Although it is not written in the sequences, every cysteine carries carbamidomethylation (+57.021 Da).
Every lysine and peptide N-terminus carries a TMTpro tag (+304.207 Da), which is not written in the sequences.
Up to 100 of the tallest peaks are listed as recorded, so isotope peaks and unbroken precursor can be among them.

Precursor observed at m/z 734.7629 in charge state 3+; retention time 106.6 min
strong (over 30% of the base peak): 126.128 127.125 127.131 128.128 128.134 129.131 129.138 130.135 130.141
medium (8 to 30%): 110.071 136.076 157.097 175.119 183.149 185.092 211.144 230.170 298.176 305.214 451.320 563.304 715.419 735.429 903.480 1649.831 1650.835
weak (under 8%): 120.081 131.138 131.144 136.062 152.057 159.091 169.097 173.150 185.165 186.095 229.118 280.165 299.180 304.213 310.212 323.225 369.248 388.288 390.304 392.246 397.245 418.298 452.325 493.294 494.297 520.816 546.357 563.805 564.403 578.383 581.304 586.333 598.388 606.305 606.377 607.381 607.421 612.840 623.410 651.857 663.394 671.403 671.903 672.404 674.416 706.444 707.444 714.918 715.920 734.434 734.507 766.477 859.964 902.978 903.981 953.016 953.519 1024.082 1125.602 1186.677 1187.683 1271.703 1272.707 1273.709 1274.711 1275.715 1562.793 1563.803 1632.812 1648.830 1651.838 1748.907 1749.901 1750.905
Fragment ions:
175.119 → y1 +R
607.421 → y2 +K
304.213 → y2++
651.857 → y9++
418.298 → b1 +I
546.357 → b2 +Q
674.416 → b3 +Q
390.304 → a1
120.081 → imm F
305.214 → cleaved tag
126.128 → tag reporter
127.125 → tag reporter
127.131 → tag reporter
128.128 → tag reporter
128.134 → tag reporter
129.131 → tag reporter
129.138 → tag reporter
130.135 → tag reporter
130.141 → tag reporter
131.138 → tag reporter
131.144 → tag reporter
Possible peptides:
1. IQQILTSTGFSDKR [strong]
Molecular formula: C85[13C]14H166N22[15N]4O29
Calculated mass: 2201.2665 Da
Precursor error: +0.2 ppm
Matched intensity: 65%
Backbone bonds with an ion: 6 of 13
Protein: Dimethyladenosine transferase (DIMT1, Q9UNQ2)
Protein positions: 276-289
Taxon: Homo sapiens
Neutral mass: 2201.267 Da
Order not fixed by the main ion series: T6-D12

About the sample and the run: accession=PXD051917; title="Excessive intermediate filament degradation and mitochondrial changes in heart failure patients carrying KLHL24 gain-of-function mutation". The sample under study is from Homo sapiens. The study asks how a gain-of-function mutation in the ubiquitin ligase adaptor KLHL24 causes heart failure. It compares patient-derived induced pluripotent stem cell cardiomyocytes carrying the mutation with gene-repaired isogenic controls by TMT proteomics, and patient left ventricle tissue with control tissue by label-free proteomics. The proteins underwent trypsin digestion. For these measurements the instrument was Orbitrap Exploris 480 and fragmentation was done by HCD.